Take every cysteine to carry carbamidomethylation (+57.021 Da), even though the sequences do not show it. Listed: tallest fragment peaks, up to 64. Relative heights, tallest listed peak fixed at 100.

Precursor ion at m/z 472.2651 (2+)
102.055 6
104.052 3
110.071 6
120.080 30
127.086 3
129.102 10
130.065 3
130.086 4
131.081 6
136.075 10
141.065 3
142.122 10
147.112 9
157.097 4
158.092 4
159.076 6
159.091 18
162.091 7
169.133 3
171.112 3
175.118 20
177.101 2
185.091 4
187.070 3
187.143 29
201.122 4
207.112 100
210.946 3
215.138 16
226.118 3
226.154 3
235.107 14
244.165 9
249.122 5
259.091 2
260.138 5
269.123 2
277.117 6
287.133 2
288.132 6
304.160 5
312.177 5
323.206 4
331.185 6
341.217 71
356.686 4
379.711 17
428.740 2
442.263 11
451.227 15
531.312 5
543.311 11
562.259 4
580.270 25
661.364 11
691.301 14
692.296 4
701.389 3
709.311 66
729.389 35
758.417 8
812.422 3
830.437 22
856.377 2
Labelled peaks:
ion	m/z
y1 +K	147.112
y2 +P	244.165
y3 +P	341.217
y4 +T	442.263
y5 +T	543.311
y6 +W	729.389
y7 +T	830.437
b2 +IT	215.138
y1-H2O	129.102
y1-NH3	130.086
y2-H2O	226.154
y3-H2O	323.206
y6-NH3^2+	356.686
y7-H2O	812.422
a2	187.143
W immonium	159.091
Peptide matches:
#1 ITWTTPPK | high
Chemical formula: C45H70N10O12
Error: -1.9 ppm
Bonds covered: 7 of 7
Observed mass: 942.516 Da

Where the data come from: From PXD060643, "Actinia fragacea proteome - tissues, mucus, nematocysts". The biological material was derived from Actinia fragacea. Sample conditions: extract: SDT buffer protein extract, trypsin digest. Digestion enzyme: trypsin. Measured on Q Exactive HF (HCD).